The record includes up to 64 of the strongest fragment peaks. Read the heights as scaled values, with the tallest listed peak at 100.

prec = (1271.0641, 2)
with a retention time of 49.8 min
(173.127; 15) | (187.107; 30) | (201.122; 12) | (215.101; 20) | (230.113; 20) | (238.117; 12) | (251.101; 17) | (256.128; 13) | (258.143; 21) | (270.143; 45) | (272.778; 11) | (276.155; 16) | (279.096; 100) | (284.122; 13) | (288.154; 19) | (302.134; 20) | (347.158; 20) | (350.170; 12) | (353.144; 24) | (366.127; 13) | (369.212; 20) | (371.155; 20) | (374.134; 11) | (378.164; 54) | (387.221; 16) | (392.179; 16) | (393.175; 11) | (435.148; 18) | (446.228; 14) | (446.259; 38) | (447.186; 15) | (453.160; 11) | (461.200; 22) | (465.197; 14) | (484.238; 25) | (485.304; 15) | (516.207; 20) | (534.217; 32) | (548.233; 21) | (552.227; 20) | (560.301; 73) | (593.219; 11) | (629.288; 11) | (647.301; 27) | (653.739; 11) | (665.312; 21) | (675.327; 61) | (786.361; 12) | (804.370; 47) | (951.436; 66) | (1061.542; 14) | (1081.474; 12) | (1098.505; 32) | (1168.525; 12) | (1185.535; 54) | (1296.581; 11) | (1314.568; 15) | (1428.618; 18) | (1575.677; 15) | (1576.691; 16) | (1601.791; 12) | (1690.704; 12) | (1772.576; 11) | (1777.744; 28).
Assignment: YDVSSIVSDFNESFFEDNGLEK
How sure: very high
PTMs: none | Monoisotopic mass: 2540.1231 Da | Intensity explained: 71% | Backbone bonds with an ion: 18 of 21 | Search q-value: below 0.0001 | Precursor neutral mass: 2540.114 Da | Stretches of unproven order: Y1-D2, G19-L20, E21-K22
Fragment ions:
mz,ion
276.16,y2
446.26,y4
560.30,y5
675.33,y6
804.37,y7
951.44,y8
1098.51,y9
1185.54,y10
1314.57,y11
1428.62,y12
1575.68,y13
1690.70,y14
1777.74,y15
279.10,b2
378.16,b3
465.20,b4
552.23,b5
665.31,b6
258.14,y2-18
786.36,y7-18
1081.47,y9-17
447.19,b4-18
534.22,b5-18
647.30,b6-18
251.10,a2
350.17,a3
173.13,int. SI-28
187.11,int. VS
201.12,int. SI
215.10,int. DV
270.14,int. SSI-18
284.12,int. DVS-18
288.15,int. SSI
302.13,int. DVS
387.22,int. VSSI
1576.69,y13 M+1

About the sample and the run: Biological source: Flavobacterium johnsoniae UW101. Proteolytic enzyme: trypsin. Instrument: Orbitrap Fusion Lumos.